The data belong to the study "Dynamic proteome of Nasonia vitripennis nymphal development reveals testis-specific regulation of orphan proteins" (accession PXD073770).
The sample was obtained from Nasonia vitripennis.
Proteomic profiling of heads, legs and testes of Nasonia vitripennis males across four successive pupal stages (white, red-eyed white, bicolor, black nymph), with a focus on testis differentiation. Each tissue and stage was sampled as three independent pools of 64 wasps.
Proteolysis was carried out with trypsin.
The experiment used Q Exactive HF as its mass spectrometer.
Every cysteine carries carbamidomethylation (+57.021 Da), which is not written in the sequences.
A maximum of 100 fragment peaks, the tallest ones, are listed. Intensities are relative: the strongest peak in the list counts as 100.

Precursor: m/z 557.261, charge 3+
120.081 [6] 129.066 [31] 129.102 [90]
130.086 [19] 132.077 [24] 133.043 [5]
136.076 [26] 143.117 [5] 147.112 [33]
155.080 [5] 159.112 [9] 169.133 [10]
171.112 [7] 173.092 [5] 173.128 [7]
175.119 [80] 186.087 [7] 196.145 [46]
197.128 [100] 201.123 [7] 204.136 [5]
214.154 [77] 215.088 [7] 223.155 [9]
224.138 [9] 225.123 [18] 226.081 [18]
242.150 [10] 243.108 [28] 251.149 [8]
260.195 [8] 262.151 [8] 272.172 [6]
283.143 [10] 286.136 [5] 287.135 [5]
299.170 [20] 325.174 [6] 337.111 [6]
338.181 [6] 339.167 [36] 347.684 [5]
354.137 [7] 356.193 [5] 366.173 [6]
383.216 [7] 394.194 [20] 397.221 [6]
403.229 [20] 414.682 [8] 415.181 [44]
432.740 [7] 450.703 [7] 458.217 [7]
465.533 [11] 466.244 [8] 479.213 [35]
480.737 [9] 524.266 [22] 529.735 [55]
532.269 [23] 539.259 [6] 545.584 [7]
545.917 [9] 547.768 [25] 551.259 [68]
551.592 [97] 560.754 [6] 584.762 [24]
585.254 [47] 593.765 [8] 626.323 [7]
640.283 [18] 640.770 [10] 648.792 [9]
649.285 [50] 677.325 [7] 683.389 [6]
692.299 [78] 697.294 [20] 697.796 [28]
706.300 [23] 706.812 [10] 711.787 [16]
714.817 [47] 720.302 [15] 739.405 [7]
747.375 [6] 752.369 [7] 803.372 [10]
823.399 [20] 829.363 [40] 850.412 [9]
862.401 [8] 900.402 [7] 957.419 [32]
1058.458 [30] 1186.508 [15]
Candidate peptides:
* QINQQTGAHCELDR	0.99
Modified residues: only the fixed ones
Formula: C66H108N24O25S
Monoisotopic mass: 1668.7638 Da
Matched intensity: 56%
Backbone bonds with an ion: 11 of 13
Ion assignments: 175.119 y1, 403.229 y3, 532.269 y4, 692.299 y5, 829.363 y6, 415.181 y6++, 900.402 y7, 450.703 y7++, 957.419 y8, 479.213 y8++, 1058.458 y9, 529.735 y9++, 593.765 y10++, 714.817 y12++, 242.150 b2, 356.193 b3, 584.762 y10-H2O++, 585.254 y10-NH3++, 648.792 y11-H2O++, 649.285 y11-NH3++, 706.300 y12-NH3++, 224.138 b2-H2O, 225.123 b2-NH3, 338.181 b3-H2O, 339.167 b3-NH3, 466.244 b4-H2O, 752.369 b7-H2O, 823.399 b8-H2O, 480.737 b9-H2O++, 560.754 b10-H2O++, 214.154 a2, 551.259 p-H2O+++, 129.066 internal-GA, 243.108 internal-NQ, 287.135 internal-QTG, 133.043 imm C(cam), 551.592 p-H2O+++ isotope